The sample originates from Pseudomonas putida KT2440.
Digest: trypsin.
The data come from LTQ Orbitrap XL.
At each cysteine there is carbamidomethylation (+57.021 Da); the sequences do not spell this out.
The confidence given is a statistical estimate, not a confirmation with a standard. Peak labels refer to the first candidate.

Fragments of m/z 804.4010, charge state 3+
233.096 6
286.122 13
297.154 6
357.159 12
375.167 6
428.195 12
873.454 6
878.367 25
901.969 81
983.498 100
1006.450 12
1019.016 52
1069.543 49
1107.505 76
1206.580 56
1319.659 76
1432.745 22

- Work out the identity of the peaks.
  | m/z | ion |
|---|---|
| 878.367 | y8+ |
| 1006.450 | y9+ +K |
| 1107.505 | y10+ +T |
| 1206.580 | y11+ +V |
| 1319.659 | y12+ +L |
| 1432.745 | y13+ +I |
| 873.454 | y16++ +AEL |
| 901.969 | y17++ +G |
| 983.498 | y18++ +Y |
| 1019.016 | y19++ +A |
| 1069.543 | y20++ +T |
| 375.167 | b4+ |
| 357.159 | b4-H2O+ |
| 428.195 | b5-H2O+ |
| 233.096 | int. MT |

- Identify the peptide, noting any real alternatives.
  1) AAMTAYGAELILVTKEEGMEGAR (0.99)

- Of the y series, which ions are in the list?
  y8, y9, y10, y11, y12, y13, y16, y17, y18, y19 and y20.